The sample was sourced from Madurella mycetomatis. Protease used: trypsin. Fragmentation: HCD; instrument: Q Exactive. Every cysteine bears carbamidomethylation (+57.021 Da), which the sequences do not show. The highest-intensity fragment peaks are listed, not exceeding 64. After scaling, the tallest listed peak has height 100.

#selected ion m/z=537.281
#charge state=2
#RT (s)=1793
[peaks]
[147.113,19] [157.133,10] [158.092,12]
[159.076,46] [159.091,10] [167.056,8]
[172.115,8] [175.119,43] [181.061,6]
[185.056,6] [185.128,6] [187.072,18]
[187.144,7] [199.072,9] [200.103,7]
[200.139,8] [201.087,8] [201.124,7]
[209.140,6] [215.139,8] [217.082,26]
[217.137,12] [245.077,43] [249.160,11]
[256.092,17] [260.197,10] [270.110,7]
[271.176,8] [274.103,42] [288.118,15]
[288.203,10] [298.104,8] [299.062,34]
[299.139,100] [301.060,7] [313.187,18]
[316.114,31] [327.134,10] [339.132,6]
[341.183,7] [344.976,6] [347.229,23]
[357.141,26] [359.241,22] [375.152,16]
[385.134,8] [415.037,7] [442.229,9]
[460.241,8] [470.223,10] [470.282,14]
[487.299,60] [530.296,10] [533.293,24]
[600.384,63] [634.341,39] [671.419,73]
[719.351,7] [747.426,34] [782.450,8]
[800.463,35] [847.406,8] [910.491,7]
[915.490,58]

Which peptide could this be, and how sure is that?
SADEAIQALR (99%)

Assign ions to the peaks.
m/z 175.119: y1
m/z 288.203: y2
m/z 359.241: y3
m/z 487.299: y4
m/z 600.384: y5
m/z 671.419: y6
m/z 800.463: y7
m/z 915.490: y8
m/z 159.076: b2
m/z 274.103: b3
m/z 158.092: y1-NH3
m/z 271.176: y2-NH3
m/z 782.450: y7-H2O
m/z 256.092: b3-H2O
m/z 385.134: b4-H2O
m/z 157.133: internal AI-CO
m/z 185.128: internal AI
m/z 187.072: internal AD
m/z 200.103: internal QA
m/z 201.087: internal EA
m/z 217.082: internal DE-CO
m/z 245.077: internal DE
m/z 298.104: internal ADE-H2O
m/z 313.187: internal AIQ
m/z 316.114: internal ADE
m/z 442.229: internal EAIQ

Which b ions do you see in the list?
b2 and b3.

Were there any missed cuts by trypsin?
Count: 0.

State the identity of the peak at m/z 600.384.
The peak at m/z 600.384 is the ion y5, which here means the last 5 residues (IQALR), charge 1+.